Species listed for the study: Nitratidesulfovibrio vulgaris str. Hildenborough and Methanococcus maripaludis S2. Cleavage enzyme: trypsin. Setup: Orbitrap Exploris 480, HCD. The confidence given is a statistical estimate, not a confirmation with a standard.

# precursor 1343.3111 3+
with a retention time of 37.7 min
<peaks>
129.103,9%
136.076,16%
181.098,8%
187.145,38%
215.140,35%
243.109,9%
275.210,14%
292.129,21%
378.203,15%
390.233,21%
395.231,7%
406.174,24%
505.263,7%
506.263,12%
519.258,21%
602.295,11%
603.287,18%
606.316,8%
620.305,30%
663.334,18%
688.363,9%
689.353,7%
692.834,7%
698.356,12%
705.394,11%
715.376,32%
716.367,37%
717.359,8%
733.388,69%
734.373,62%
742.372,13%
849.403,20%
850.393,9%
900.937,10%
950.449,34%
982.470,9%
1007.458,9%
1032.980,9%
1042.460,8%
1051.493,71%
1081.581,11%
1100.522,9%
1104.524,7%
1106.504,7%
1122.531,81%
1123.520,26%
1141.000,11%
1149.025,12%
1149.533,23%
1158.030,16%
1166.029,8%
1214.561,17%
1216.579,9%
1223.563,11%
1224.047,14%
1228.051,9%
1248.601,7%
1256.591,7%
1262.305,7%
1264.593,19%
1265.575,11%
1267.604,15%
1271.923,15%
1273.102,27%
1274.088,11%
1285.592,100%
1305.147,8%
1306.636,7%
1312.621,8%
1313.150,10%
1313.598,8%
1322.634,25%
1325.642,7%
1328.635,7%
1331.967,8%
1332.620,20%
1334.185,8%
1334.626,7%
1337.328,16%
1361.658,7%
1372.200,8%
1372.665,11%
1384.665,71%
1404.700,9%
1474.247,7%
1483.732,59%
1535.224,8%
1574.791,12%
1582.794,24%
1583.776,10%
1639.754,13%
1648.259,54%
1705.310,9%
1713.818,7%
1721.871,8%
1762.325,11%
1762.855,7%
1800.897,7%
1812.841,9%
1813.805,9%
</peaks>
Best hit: TIYQNLPESSRDGIFNNDYSMVVVYATTDAGTDDKK
Confidence: 99%
Competing matches: none
Mods: none
Chemical formula: C174H267N45O63S
Theoretical neutral mass: 4026.8793 Da
Bonds covered: 26 of 35
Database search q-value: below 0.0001
From protein: SSD domain-containing protein (MMP1022, Q6LYG9)
Position in protein: 139-174
Measured neutral mass: 4026.911 Da
Residues the ladder does not order: T1-I2, P7-E8, S9-D12, G13-I14, N16-D18
Fragment ions: 129.10 (y1-H2O) | 136.08 (imm Y) | 187.15 (a2) | 215.14 (b2) | 243.11 (int(QN)) | 275.21 (y2) | 292.13 (int(YQ)) | 378.20 (b3) | 390.23 (y3) | 406.17 (int(YQN)) | 505.26 (y4) | 506.26 (b4) | 519.26 (int(IYQN)) | 602.30 (b5-H2O) | 603.29 (b5-NH3) | 606.32 (y5) | 620.31 (b5) | 663.33 (y6) | 692.83 (y13++) | 705.39 (a6) | 715.38 (b6-H2O) | 716.37 (b6-NH3) | 733.39 (b6) | 734.37 (y7) | 742.37 (y14++) | 849.40 (y8) | 900.94 (y17++) | 950.45 (y9) | 982.47 (y18++) | 1032.98 (b18++) | 1051.49 (y10) | 1104.52 (y11-H2O) | 1122.53 (y11) | 1149.03 (b20-H2O++) | 1149.53 (b20-NH3++) | 1158.03 (b20++) | 1214.56 (b21-H2O++) | 1223.56 (b21++) | 1264.59 (b22-NH3++) | 1267.60 (y12-H2O) | 1271.92 (y34+++) | 1273.10 (b22++) | 1285.59 (y12) | 1312.62 (y24++) | 1313.60 (b23-H2O++) | 1322.63 (b23++) | 1384.67 (y13) | 1404.70 (b12) | 1483.73 (y14) | 1535.22 (y28++) | 1574.79 (b14) | 1582.79 (y15) | 1639.75 (y30-NH3++) | 1648.26 (y30++) | 1713.82 (y16) | 1721.87 (b15) | 1762.33 (b32++) | 1800.90 (y17)